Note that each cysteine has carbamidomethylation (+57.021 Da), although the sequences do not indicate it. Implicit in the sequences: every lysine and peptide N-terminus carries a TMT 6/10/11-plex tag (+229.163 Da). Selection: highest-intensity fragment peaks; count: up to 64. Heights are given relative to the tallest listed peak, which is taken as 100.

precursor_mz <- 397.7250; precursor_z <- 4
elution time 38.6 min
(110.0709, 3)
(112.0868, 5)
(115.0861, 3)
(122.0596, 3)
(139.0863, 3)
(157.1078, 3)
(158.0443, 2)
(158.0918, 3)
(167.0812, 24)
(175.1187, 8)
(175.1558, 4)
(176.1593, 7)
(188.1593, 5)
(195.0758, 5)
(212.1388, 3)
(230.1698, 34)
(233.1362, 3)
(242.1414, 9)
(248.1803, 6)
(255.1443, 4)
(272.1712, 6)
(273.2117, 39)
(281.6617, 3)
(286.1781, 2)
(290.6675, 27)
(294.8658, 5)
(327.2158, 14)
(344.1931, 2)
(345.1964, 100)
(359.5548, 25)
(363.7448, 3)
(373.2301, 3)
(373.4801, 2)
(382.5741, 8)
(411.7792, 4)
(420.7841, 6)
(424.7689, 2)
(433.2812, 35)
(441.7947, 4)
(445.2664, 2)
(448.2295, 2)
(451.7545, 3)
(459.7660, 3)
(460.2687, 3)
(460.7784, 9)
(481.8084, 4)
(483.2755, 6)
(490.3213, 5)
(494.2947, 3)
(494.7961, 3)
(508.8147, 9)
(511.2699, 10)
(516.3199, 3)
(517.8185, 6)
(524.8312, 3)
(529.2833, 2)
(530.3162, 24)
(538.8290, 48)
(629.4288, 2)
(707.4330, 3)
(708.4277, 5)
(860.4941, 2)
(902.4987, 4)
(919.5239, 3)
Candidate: DPS[+79.9663]PPRKPR
Probability: 0.99
Chemical formula: C61[13C]8H117N18[15N]2O20P
Theoretical neutral mass: 1586.8700 Da
Mass error: +0.6 ppm
Matched intensity: 42%
Bonds covered: 6 of 8
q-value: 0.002
Protein: Nucleolar MIF4G domain-containing protein 1 (NOM1, Q5C9Z4)
Taxon: Homo sapiens
Order not fixed by the main ion series: P2-S3, P5-R6
Assigned peaks:
(110.0709, 3) "unknown"
(112.0868, 5) "immonium R-NH3"
(115.0861, 3) "unknown"
(122.0596, 3) "unknown"
(139.0863, 3) "unknown"
(157.1078, 3) "y1-H2O"
(158.0443, 2) "unknown"
(158.0918, 3) "y1-NH3"
(167.0812, 24) "unknown"
(175.1187, 8) "y1"
(175.1558, 4) "unknown"
(176.1593, 7) "unknown"
(188.1593, 5) "unknown"
(195.0758, 5) "unknown"
(212.1388, 3) "unknown"
(230.1698, 34) "intact tag"
(233.1362, 3) "unknown"
(242.1414, 9) "unknown"
(248.1803, 6) "unknown"
(255.1443, 4) "y2-NH3"
(272.1712, 6) "y2"
(273.2117, 39) "unknown"
(281.6617, 3) "unknown"
(286.1781, 2) "unknown"
(290.6675, 27) "unknown"
(294.8658, 5) "y5+++"
(327.2158, 14) "y6+++"
(344.1931, 2) "unknown"
(345.1964, 100) "b1"
(359.5548, 25) "unknown"
(363.7448, 3) "unknown"
(373.2301, 3) "p-H3PO4++++"
(373.4801, 2) "p-H3PO4++++ 13C"
(382.5741, 8) "unknown"
(411.7792, 4) "unknown"
(420.7841, 6) "unknown"
(424.7689, 2) "unknown"
(433.2812, 35) "y5-NH3++"
(441.7947, 4) "y5++"
(445.2664, 2) "unknown"
(448.2295, 2) "unknown"
(451.7545, 3) "unknown"
(459.7660, 3) "unknown"
(460.2687, 3) "unknown"
(460.7784, 9) "unknown"
(481.8084, 4) "y6-NH3++"
(483.2755, 6) "unknown"
(490.3213, 5) "y6++"
(494.2947, 3) "unknown"
(494.7961, 3) "unknown"
(508.8147, 9) "unknown"
(511.2699, 10) "b3-H3PO4"
(516.3199, 3) "unknown"
(517.8185, 6) "unknown"
(524.8312, 3) "y7-H3PO4++"
(529.2833, 2) "unknown"
(530.3162, 24) "unknown"
(538.8290, 48) "unknown"
(629.4288, 2) "y3"
(707.4330, 3) "unknown"
(708.4277, 5) "unknown"
(860.4941, 2) "unknown"
(902.4987, 4) "unknown"
(919.5239, 3) "unknown"

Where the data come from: The sample comes from Homo sapiens. Recorded for this sample: material: biliary tract cancer cells; strain: KKU-100; time: 30 min; extract: Fe(III)-IMAC phosphopeptide enrichment. Digestion protease: trypsin. Note that the instrument was Q Exactive.